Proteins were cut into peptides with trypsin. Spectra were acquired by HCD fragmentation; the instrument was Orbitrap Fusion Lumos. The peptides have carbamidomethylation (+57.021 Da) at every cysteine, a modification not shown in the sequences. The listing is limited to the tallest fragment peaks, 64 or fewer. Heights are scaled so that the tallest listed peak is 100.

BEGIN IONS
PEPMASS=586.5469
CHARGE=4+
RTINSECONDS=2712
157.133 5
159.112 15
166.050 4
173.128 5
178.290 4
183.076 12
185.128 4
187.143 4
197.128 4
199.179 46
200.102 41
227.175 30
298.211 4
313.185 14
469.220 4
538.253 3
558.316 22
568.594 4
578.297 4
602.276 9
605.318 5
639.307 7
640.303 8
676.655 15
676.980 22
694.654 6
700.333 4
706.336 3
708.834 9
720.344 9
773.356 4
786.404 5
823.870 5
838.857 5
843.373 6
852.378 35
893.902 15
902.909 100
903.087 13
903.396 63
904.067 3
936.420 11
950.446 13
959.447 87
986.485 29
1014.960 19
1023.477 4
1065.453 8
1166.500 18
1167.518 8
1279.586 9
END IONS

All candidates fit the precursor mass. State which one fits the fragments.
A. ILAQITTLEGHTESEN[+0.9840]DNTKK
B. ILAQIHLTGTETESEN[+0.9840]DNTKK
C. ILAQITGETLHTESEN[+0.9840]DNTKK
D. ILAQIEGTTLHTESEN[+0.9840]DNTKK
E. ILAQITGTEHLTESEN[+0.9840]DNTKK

E
Counting the matched b and y ions gives 14 for A, 12 for B, 16 for C, 13 for D and 19 for E.

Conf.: 0.90
Not ruled out: ILAQITGTEHLTESENDN[+0.9840]TKK (confidence 0.05)
What each peak is for the first candidate: [(902.909, "y16++"), (959.447, "y17++"), (199.179, "a2"), (200.102, "int. AQ"), (852.378, "y15++"), (227.175, "b2"), (1014.960, "y18-NH3++"), (1166.500, "y10"), (893.902, "y16-H2O++"), (313.185, "int. LAQ"), (950.446, "y17-H2O++"), (936.420, "y8"), (720.344, "y6"), (1279.586, "y11"), (708.834, "y12++"), (602.276, "y16+++"), (640.303, "y11++"), (1065.453, "y9"), (843.373, "y15-H2O++"), (823.870, "y14++"), (605.318, "y5"), (157.133, "int. LA-CO"), (700.333, "y12-NH3++"), (185.128, "int. LA"), (298.211, "b3"), (1023.477, "y18++"), (773.356, "y13++"), (568.594, "y15+++"), (706.336, "y19+++")]